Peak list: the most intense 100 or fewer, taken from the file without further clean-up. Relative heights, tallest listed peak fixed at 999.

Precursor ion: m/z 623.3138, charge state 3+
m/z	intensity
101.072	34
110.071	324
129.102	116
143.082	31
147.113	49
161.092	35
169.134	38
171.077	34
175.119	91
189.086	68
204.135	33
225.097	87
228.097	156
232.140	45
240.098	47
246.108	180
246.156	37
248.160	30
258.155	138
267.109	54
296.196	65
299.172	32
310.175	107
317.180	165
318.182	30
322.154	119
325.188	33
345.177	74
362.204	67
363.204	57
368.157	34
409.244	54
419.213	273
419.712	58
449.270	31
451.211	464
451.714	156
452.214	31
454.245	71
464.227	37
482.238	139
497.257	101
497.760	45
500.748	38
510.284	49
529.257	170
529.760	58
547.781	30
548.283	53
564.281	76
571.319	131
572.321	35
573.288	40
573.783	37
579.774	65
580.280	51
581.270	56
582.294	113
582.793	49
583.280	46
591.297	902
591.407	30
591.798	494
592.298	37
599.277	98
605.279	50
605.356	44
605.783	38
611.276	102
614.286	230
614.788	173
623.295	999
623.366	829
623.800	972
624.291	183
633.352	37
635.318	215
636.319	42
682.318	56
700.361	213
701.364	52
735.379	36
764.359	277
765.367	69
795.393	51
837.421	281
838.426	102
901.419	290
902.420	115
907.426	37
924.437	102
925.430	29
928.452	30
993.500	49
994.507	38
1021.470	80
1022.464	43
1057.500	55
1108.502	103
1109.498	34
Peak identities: 147.113 y1 +K, 248.160 y2 +T, 345.177 y6(2+), 635.318 y11(2+), 599.277 b5, 795.393 b7 +PV, 129.102 y1-H2O, 928.452 y8-NH3, 464.227 y8-H2O(2+), 240.098 b2-H2O, 368.157 b3-H2O, 581.270 b5-H2O, 101.072 imm(Q)
Suggested sequence: EQQNVPVQQQQQGQTK (prob. 90%)
Molecular formula: C76H126N26O29
Theoretical neutral mass: 1866.9184 Da
Error: +0.6 ppm
Backbone bonds with an ion: 5 of 15
Order not shown by the fragments: E1-V5, P6-V7, Q11-Q14

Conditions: The peptides come from proteins digested with trypsin. Fragmentation type: HCD.